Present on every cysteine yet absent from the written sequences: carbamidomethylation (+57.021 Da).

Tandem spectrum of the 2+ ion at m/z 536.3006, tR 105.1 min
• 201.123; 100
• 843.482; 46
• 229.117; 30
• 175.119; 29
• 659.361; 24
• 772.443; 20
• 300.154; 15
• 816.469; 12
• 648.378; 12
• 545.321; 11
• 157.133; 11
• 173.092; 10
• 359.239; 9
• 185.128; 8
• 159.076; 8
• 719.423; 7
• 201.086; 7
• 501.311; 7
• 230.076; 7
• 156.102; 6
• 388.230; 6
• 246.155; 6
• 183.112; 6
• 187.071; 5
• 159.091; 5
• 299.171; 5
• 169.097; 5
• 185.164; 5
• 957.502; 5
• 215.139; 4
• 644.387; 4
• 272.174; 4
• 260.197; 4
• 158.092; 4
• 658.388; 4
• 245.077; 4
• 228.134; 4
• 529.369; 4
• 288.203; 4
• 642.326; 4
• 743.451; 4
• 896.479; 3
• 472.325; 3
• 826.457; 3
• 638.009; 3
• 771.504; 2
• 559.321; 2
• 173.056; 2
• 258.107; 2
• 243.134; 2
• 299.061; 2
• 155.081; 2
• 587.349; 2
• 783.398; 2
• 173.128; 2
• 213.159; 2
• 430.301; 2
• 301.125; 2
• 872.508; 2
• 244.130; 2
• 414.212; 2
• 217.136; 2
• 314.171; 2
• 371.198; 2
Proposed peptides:
1. DIALNWIAR (firm)
Mods: none | Theoretical neutral mass: 1070.5873 Da | Matched intensity: 64% | Bond coverage: 7 of 8 | From protein: 3-isopropylmalate dehydratase (leuC-2, Q5LTD8) | Residues: 166-174 | Taxon: Ruegeria pomeroyi | Order taken from the database: D1-I2
What each peak is:
| m/z | ion |
|---|---|
| 201.123 | a2 |
| 843.482 | y7 |
| 229.117 | b2 |
| 175.119 | y1 |
| 659.361 | y5 |
| 772.443 | y6 |
| 300.154 | b3 |
| 545.321 | y4 |
| 157.133 | internal IA-CO |
| 359.239 | y3 |
| 185.128 | internal IA |
| 246.155 | y2 |
| 159.091 | W immonium |
| 299.171 | internal ALN |
| 158.092 | y1-NH3 |
| 228.134 | internal LN |
| 642.326 | y5-NH3 |
| 414.212 | internal LNW |
Looks chimeric with: TAASAEDFPAFIVNR (3+), giving b2 173.092, b3 244.130, y3 388.230, y4 501.311, y5 648.378, y6 719.423, y7 816.469

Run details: Species listed for the study: Alteromonas macleodii and Ruegeria pomeroyi DSS-3. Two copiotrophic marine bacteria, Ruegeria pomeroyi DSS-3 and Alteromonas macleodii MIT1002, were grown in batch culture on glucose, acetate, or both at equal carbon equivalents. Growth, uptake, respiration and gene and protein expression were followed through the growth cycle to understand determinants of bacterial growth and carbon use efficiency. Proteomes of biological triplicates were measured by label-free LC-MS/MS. Sample details: strain: DSS-3; material: cells; medium: acetate. The proteins underwent trypsin digestion. Note that the instrument was Orbitrap Fusion.